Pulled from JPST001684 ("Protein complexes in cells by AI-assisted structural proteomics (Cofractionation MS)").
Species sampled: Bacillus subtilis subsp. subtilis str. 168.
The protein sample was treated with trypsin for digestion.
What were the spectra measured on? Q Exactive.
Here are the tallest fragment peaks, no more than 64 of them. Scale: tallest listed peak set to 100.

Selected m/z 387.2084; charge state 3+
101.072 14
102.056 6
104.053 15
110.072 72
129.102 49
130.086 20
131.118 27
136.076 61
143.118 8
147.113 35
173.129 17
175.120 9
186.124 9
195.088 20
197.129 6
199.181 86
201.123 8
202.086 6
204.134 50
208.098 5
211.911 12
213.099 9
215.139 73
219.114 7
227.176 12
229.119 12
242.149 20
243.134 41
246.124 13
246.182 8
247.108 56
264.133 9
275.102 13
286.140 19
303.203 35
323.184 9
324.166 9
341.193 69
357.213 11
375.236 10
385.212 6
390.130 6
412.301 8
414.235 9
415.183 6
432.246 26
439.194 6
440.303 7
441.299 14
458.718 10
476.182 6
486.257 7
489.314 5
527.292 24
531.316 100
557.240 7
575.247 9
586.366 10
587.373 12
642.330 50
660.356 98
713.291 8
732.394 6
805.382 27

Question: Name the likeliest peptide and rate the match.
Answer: LLQYDSVHGK
Confidence: near certain, 99%
Next best: none in contention

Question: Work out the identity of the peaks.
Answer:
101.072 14 imm. Q
102.056 6 none
104.053 15 none
110.072 72 imm. H
129.102 49 y1-H2O
130.086 20 y1-NH3
131.118 27 none
136.076 61 imm. Y
143.118 8 none
147.113 35 y1
173.129 17 none
175.120 9 none
186.124 9 y2-H2O
195.088 20 none
197.129 6 none
199.181 86 a2
201.123 8 none
202.086 6 none
204.134 50 y2
208.098 5 none
211.911 12 none
213.099 9 none
215.139 73 none
219.114 7 none
227.176 12 b2
229.119 12 none
242.149 20 none
243.134 41 none
246.124 13 none
246.182 8 none
247.108 56 none
264.133 9 none
275.102 13 none
286.140 19 none
303.203 35 none
323.184 9 y3-H2O
324.166 9 y3-NH3
341.193 69 y3
357.213 11 none
375.236 10 none
385.212 6 none
390.130 6 none
412.301 8 none
414.235 9 none
415.183 6 none
432.246 26 none
439.194 6 internal DSVH
440.303 7 none
441.299 14 none
458.718 10 y8-NH3²⁺
476.182 6 none
486.257 7 none
489.314 5 none
527.292 24 y5
531.316 100 none
557.240 7 none
575.247 9 none
586.366 10 none
587.373 12 none
642.330 50 none
660.356 98 none
713.291 8 none
732.394 6 none
805.382 27 y7

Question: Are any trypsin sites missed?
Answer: There are none.